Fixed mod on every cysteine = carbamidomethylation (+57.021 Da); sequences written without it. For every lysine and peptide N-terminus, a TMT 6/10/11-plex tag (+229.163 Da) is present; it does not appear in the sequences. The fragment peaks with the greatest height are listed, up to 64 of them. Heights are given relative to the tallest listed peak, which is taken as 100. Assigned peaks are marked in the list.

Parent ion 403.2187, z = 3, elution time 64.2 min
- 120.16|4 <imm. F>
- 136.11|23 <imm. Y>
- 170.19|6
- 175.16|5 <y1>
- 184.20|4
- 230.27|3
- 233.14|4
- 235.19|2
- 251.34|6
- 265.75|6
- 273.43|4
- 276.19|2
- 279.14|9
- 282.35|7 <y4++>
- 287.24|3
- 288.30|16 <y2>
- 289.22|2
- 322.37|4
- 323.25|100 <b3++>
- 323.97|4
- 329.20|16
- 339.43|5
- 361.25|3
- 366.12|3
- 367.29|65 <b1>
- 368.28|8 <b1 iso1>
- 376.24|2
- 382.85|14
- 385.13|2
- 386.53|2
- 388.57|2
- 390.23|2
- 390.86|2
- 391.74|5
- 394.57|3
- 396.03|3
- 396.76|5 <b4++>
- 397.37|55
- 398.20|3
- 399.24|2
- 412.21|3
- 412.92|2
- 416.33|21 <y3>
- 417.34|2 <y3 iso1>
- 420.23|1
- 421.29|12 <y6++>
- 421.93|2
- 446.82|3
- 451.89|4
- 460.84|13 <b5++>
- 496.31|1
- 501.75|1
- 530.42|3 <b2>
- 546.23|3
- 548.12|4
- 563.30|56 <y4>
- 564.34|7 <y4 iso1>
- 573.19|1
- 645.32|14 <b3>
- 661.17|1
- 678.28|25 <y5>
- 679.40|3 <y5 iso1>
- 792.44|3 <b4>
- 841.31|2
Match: HYDFQLR (firm, 99%)
Modifications: only the fixed ones | Chemical formula: C53[13C]4H83N14[15N]O14 | Calculated mass: 1206.6348 Da | Mass error: -0.5 ppm | Bond coverage: 6 of 6 | Taxon: Paratrimastix pyriformis

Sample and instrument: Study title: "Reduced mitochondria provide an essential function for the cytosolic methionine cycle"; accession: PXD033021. Source species: Paratrimastix pyriformis. The sample was digested using trypsin. Precursors were fragmented using CID; instrument: Orbitrap Fusion. The fragment scans are low resolution (about ±0.5 m/z).